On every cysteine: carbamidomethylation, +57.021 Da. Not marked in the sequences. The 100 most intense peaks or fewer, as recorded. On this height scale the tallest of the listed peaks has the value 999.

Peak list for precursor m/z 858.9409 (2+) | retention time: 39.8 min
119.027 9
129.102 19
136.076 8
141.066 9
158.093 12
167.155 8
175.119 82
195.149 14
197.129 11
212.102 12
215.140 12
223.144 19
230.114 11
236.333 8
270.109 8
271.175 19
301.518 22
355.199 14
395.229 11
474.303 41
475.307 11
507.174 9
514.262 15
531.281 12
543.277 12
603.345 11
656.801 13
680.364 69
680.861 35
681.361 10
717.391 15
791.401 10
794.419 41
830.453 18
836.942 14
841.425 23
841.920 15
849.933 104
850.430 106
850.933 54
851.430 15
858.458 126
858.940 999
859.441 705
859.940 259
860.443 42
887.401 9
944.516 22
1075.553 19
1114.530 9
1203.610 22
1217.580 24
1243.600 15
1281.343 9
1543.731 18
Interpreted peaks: 175.12 (y1 +R), 474.30 (y4 +SVL), 603.35 (y5 +E), 717.39 (y6 +N), 944.52 (y8 +NL), 1075.55 (y9 +M), 1203.61 (y10 +Q), 680.36 (y11++ +R), 794.42 (y13++ +LD), 514.26 (b4), 887.40 (b7 +QMN), 1114.53 (b9 +LN), 158.09 (y1-NH3), 271.18 (y2-NH3), 656.80 (b11-H2O++), 215.14 (a2), 849.93 (precursor-H2O++), 858.94 (precursor++), 475.31 (y4 isotope), 680.86 (y11++ isotope), 681.36 (y11++ 2nd isotope), 850.43 (precursor-H2O++ isotope), 850.93 (precursor-H2O++ 2nd isotope), 851.43 (precursor-H2O++ 3rd isotope), 859.44 (precursor++ isotope), 859.94 (precursor++ 2nd isotope), 860.44 (precursor++ 3rd isotope)
Leading candidate: ELDRQMNLNESVLR
Conf.: 99%
Modified residues: none; Molecular formula: C70H121N23O25S; Mass error: +2.8 ppm; Share of listed intensity explained: 85%; Bond coverage: 10 of 13; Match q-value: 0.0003; Protein's organism: Streptomyces peucetius; Neutral mass: 1715.867 Da

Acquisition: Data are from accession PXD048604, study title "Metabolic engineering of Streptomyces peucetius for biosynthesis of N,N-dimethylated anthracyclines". The biological source of the sample is Streptomyces peucetius subsp. caesius. The enzyme used for digestion was trypsin. Instrument: Q Exactive HF; fragmentation: HCD.